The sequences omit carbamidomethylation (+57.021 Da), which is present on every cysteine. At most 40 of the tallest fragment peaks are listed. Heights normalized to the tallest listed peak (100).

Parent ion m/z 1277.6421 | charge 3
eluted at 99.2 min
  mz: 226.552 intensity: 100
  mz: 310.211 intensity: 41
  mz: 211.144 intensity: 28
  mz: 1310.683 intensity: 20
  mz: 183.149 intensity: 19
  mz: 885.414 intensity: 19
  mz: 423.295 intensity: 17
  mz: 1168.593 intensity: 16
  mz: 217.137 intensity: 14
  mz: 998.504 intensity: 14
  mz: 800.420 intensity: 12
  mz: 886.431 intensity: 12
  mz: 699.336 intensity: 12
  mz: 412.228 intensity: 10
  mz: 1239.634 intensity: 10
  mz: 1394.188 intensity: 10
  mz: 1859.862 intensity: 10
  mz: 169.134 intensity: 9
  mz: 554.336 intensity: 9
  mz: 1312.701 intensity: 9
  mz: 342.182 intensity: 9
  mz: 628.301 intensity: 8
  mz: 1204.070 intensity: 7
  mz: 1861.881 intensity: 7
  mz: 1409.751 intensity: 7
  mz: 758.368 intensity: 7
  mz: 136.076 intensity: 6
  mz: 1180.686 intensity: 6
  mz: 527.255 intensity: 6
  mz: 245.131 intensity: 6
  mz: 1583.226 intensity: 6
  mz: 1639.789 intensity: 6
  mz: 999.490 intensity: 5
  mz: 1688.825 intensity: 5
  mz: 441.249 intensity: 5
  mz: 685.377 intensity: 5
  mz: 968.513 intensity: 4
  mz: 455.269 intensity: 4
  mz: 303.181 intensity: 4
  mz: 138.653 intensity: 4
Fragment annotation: 412.228 -> y4 | 527.255 -> y5 | 628.301 -> y6 | 699.336 -> y7 | 885.414 -> y8 | 998.504 -> y9 | 1168.593 -> y11 | 1239.634 -> y12 | 1310.683 -> y13 | 1409.751 -> y14 | 1859.862 -> y18 | 1204.070 -> y24++ | 1394.188 -> y28++ | 1688.825 -> y33++ | 245.131 -> b2 | 342.182 -> b3 | 455.269 -> b4 | 554.336 -> b5 | 217.137 -> a2 | 310.211 -> int. PIV | 423.295 -> int. PIVI | 441.249 -> int. MPIV | 136.076 -> Y immonium
Possible sequences:
  IMPIVIFDDPALVGGNGYVGDDYVAAGIIWATDHGAK (90%)
PTMs: none
Formula: C176H264N42O52S
Monoisotopic mass: 3829.9025 Da
Error: +0.5 ppm
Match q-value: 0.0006
Observed mass: 3829.904 Da

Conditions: Conditions of this sample: organism: Fervidobacterium sp; strain: DSM 21710; genome: CP126500. Cleaved with trypsin. Instrument used: Orbitrap Exploris 480.